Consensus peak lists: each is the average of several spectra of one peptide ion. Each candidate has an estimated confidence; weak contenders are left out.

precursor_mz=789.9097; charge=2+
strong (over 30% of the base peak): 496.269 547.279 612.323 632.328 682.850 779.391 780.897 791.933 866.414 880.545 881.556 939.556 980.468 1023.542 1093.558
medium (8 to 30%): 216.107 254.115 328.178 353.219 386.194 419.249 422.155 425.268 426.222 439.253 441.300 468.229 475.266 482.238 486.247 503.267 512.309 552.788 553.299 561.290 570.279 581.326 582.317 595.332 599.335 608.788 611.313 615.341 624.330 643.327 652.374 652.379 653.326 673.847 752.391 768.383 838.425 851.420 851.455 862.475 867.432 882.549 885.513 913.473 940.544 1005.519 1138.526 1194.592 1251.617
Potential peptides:
#1 DVLGTINSFASDALR (secure)
Share of listed intensity explained: 39%; Cleavages seen: 9 of 14; Order not fixed by the main ion series: D1-V2, S11-R15
Annotated peaks: y5+ at 561.290; y6+ at 632.328; y7+ at 779.391; y8+ at 866.414; y9+ at 980.468; y10+ at 1093.558; y10++ at 547.279; y11+ at 1194.592; y12+ at 1251.617; y13++ at 682.850; b3+ at 328.178; b5+ at 486.247; b6+ at 599.335; y13-H2O++ at 673.847; b5-H2O+ at 468.229; b6-H2O+ at 581.326; precursor-H2O++ at 780.897; int(GTIN) at 386.194

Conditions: The biological source of the sample is Zea mays. Fragmented by CID.